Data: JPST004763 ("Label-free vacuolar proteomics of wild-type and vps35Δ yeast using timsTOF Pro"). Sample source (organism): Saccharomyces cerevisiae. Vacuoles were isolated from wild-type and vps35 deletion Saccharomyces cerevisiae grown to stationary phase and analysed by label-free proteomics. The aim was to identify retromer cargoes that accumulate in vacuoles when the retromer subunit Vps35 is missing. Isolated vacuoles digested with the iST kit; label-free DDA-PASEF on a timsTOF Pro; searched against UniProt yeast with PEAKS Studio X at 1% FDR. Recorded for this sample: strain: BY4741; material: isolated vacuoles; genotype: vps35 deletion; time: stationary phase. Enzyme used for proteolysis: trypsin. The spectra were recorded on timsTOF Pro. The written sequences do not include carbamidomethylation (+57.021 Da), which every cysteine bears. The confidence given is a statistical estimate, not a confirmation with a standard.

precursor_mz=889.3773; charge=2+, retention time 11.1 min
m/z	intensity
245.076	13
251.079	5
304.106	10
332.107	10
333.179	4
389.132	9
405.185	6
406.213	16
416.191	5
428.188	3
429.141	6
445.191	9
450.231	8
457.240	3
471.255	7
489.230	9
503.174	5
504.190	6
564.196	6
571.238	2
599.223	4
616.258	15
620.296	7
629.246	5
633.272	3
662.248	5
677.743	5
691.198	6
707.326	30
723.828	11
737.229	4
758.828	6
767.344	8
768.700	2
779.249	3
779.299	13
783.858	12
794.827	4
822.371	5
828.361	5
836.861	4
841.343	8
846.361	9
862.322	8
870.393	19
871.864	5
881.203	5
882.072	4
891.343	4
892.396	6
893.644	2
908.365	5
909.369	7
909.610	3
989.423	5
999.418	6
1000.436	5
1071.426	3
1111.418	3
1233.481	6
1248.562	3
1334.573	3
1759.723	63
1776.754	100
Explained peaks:
y6	620.296
y7 +S	707.326
y8 +Y	870.393
y13^2	723.828
y14^2 +S	767.344
b2 +DE	245.076
b3 +S	332.107
b4 +L	445.191
b6 +GN	616.258
b8 +YE	908.365
b9 +Y	1071.426
y5-NH3	489.230
y14-NH3^2	758.828
b6-NH3	599.223
b8-NH3	891.343
Candidates:
1. DESLGNYEYSNTSGNK	0.99
Modified residues: none; Formula: C73H108N20O32; Monoisotopic mass: 1776.7439 Da; Mass error: -2.1 ppm; Explained intensity: 26%; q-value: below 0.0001; From protein: Protein HBT1 (HBT1, Q07653); Location: 686-701; Species: Saccharomyces cerevisiae